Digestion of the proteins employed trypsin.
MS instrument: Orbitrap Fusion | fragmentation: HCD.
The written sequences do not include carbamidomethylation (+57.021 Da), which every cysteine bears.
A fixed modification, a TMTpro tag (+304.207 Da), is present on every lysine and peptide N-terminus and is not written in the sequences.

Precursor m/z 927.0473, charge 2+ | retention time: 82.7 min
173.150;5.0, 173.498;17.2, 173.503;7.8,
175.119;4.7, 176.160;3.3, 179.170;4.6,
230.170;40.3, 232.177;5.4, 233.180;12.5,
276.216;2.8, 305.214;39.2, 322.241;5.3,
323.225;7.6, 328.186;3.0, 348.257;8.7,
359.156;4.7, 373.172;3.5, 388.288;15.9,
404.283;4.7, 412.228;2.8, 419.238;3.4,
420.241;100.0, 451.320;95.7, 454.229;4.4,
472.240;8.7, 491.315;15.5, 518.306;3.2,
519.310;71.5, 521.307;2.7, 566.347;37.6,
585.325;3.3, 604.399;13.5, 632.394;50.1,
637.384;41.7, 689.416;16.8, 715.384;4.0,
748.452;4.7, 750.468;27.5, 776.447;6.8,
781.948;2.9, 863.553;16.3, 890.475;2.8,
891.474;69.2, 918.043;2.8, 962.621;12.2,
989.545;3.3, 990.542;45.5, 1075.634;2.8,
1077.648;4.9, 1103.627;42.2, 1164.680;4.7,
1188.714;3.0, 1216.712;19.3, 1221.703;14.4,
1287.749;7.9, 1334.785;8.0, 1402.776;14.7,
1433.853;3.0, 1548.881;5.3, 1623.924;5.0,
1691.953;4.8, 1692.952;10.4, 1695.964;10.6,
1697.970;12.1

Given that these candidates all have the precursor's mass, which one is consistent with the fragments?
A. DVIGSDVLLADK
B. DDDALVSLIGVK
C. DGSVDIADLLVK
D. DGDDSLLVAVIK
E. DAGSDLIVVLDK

The answer is A, DVIGSDVLLADK.

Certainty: 99%
Ions assigned: 305.214 cleaved tag, 328.186 internal-DVL, 359.156 internal-GSDV, 373.172 internal-IGSD, 420.241 b1, 451.320 y1, 491.315 a2, 519.310 b2, 566.347 y2, 604.399 a3, 632.394 b3, 637.384 y3, 689.416 b4, 748.452 a5, 750.468 y4, 776.447 b5, 863.553 y5, 891.474 b6, 918.043 precursor-H2O²⁺, 962.621 y6, 990.542 b7, 1075.634 a8, 1077.648 y7, 1103.627 b8, 1164.680 y8, 1188.714 a9, 1216.712 b9, 1221.703 y9, 1287.749 b10, 1334.785 y10, 1402.776 b11, 1433.853 y11